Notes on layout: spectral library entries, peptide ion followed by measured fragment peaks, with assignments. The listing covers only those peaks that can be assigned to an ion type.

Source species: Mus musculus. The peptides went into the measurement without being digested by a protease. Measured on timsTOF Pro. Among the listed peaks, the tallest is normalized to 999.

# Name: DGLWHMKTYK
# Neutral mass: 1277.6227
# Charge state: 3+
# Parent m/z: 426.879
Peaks
395.696 <207> [y(6)-NH3²⁺]  404.218 <458> [y(6)²⁺]  485.236 <274> [b(8)²⁺]  497.255 <286> [y(7)²⁺]  539.315 <255> [y(4)]  670.362 <999> [y(5)]  807.412 <987> [y(6)]  976.471 <997> [y(7)-NH3]
Est. probability: 0.95